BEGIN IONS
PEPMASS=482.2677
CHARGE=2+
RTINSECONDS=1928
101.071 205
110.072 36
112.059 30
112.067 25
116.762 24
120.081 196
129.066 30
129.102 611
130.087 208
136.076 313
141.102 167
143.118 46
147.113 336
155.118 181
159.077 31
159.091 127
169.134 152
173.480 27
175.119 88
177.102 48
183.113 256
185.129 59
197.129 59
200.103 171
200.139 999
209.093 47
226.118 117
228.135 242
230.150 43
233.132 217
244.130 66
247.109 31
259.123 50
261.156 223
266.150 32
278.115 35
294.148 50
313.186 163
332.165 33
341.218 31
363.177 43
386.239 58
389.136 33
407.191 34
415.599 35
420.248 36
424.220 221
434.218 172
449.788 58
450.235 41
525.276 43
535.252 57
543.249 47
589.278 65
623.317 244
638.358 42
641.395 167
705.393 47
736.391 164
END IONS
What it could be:
1. NLLAQYNK (98%)
Elemental formula: C43H70N12O13
Theoretical neutral mass: 962.5185 Da
Mass error: +2.4 ppm
Intensity explained: 57%
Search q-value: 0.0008
Source protein: ABC-type multidrug/protein/lipid transportsystem, ATPase component (mdlB12, S6A8W2)
Location: 532-539
Assigned peaks:
ion	m/z
y1	147.11
y2	261.16
y3	424.22
y5	623.32
b2	228.14
b3	341.22
y1-18	129.10
y1-17	130.09
y2-17	244.13
y3-17	407.19
y4-17	535.25
a2	200.14
internal LA	185.13
internal AQ	200.10
internal YN	278.12
internal LAQ	313.19
imm(Q)	101.07
imm(Y)	136.08

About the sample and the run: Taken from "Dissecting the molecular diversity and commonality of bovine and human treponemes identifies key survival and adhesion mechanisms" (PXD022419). Experimental condition: organism: Treponema pedis; material: cell pellet. Protease for the digest: trypsin. Analysis was carried out on Q Exactive.